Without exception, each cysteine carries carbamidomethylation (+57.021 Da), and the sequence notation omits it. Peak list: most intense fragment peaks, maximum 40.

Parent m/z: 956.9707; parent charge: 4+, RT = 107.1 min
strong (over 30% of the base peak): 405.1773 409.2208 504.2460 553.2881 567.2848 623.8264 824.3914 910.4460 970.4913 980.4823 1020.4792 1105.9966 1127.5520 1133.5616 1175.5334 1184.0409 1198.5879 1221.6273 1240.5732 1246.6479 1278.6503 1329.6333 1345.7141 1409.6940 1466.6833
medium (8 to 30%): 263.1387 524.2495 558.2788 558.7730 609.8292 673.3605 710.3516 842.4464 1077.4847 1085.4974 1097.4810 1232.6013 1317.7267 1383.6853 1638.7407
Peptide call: ILNTERN[Deamidated]QYLVLGVGTNWNGDHMAFGVNSVDSFR
Conf.: 60%
Competing matches: ILN[Deamidated]TERNQYLVLGVGTNWNGDHMAFGVNSVDSFR [35%]
These differ only in where the modification sits.
Neutral mass: 3823.854 Da
Annotated peaks for the first candidate: 409.22 [y3], 524.25 [y4], 710.35 [y6], 824.39 [y7], 980.48 [y9], 1127.55 [y10], 1198.59 [y11], 1329.63 [y12], 1466.68 [y13], 1638.74 [y15], 1077.48 [y19²⁺], 1106.00 [y20²⁺], 1184.04 [y22²⁺], 1240.57 [y23²⁺], 842.45 [b7], 970.49 [b8], 1133.56 [b9], 567.28 [b9²⁺], 1246.65 [b10], 623.83 [b10²⁺], 1345.71 [b11], 673.36 [b11²⁺], 1097.48 [y20-NH3²⁺], 1175.53 [y22-NH3²⁺], 558.28 [b9-H2O²⁺], 558.77 [b9-NH3²⁺], 1317.73 [a11]

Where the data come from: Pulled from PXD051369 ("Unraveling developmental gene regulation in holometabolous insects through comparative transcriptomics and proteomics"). Species sampled: Bombyx mori. Recorded for this sample: material: whole animal; time: egg, freshly laid (white); stage: egg. The enzyme used for digestion was trypsin. Peptides were fragmented with HCD and the spectra were recorded on Orbitrap Exploris 480.